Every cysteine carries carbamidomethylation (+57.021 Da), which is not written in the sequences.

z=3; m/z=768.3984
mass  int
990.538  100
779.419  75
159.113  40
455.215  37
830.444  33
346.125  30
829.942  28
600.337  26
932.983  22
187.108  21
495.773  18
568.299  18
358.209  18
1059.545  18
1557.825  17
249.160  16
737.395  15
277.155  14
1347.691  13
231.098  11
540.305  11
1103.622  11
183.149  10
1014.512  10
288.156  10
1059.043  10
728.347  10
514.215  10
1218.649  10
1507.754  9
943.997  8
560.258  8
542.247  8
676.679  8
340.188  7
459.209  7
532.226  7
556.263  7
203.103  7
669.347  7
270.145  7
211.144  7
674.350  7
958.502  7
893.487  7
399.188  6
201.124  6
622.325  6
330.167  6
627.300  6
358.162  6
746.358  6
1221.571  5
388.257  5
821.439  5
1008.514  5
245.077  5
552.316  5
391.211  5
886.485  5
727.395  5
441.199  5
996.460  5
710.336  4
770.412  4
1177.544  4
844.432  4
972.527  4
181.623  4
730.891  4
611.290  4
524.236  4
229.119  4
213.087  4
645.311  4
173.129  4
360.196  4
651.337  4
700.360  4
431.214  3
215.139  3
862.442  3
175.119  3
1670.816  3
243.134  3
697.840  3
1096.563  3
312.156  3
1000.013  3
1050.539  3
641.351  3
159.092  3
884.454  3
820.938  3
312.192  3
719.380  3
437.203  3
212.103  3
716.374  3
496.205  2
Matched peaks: 388.257 [y3 +LQK], 600.337 [y5 +PD], 737.395 [y6 +H], 893.487 [y8 +GV], 990.538 [y9 +P], 495.773 [y9++], 1103.622 [y10 +I], 552.316 [y10++], 1218.649 [y11 +D], 1347.691 [y12 +E], 674.350 [y12++], 730.891 [y13++ +I], 1557.825 [y14 +P], 779.419 [y14++], 829.942 [y15++ +T], 886.485 [y16++ +L], 943.997 [y17++ +D], 1008.514 [y18++ +E], 1059.043 [y19++ +T], 187.108 [b2 +SV], 288.156 [b3 +T], 532.226 [b5 +ED], 645.311 [b6 +L], 746.358 [b7 +T], 719.380 [y6-H2O], 360.196 [y6-H2O++], 972.527 [y9-H2O], 770.412 [y14-H2O++], 820.938 [y15-H2O++], 1000.013 [y18-NH3++], 1050.539 [y19-NH3++], 270.145 [b3-H2O], 399.188 [b4-H2O], 514.215 [b5-H2O], 627.300 [b6-H2O], 728.347 [b7-H2O], 159.113 [a2], 173.129 [VT-CO internal], 183.149 [PI-CO internal], 201.124 [VT internal], 203.103 [TE-CO internal], 211.144 [PI internal], 213.087 [PD internal], 215.139 [LT internal], 229.119 [DL internal], 231.098 [TE internal], 243.134 [IE internal], 245.077 [ED internal], 312.156 [VTE-H2O internal], 312.192 [LTP internal], 330.167 [VTE internal], 340.188 [PIE internal], 346.125 [TED internal], 358.162 [EDL internal], 391.211 [PGVH internal], 455.215 [PIED internal], 459.209 [TEDL internal], 568.299 [PIEDI internal], 830.444 [y15++ 13C], 1059.545 [y19++ 13C]
Sequences that fit:
  SVTEDLTPIEDIPGVHPDLQK [confident, 99%]
Modifications: none; Calculated monoisotopic mass: 2302.1693 Da; Error: +1.8 ppm; Measured neutral mass: 2302.173 Da

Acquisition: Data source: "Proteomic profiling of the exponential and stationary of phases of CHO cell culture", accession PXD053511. Sample species: Cricetulus griseus. Experimental condition: strain: CHO-K1GS (non-antibody producing); material: cell pellet; medium: CD FortiCHO with 4 mM L-glutamine; treatment: cycloheximide before harvest; dose: 100 µg/ml for 5 min; time: 96 h (exponential phase). The peptides result from digestion with trypsin. Mass spectrometer Orbitrap Eclipse, fragmentation HCD.